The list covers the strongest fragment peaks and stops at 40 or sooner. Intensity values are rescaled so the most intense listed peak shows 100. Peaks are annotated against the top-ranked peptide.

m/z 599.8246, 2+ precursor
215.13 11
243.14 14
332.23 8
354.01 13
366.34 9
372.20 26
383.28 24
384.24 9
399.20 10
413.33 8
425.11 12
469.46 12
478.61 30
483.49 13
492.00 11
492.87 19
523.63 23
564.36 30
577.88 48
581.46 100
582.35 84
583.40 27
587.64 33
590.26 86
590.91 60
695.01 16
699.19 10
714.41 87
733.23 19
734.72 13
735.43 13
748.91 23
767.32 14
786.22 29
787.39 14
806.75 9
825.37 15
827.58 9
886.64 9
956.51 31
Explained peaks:
714.41: y6
827.58: y7
956.51: y8
243.14: b2
372.20: b3
825.37: b7
564.36: b5-H2O
215.13: a2
590.91: parent-H2O 2+
Hits:
  LEELPENARK (very high)
Monoisotopic mass: 1197.6354 Da | Share of listed intensity explained: 27% | Bond coverage: 4 of 9 | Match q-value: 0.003 | Source protein: Adenylosuccinate synthetase (purA, P65884) | Location: 386-395 | Protein's organism: Staphylococcus aureus | Observed mass: 1197.635 Da | Residues the ladder does not order: L1-E2, P5-N7, A8-K10

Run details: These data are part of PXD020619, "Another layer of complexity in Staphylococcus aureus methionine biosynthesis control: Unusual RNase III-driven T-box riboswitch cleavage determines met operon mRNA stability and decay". Sample: Staphylococcus aureus subsp. aureus str. Newman. Sample details: strain: Newman; material: cells; medium: chemically defined medium without methionine; treatment: methionine addition after methionine deprivation; dose: 10 mM methionine. The sample was digested using trypsin. Fragment masses are of low resolution, good to about 0.5 m/z.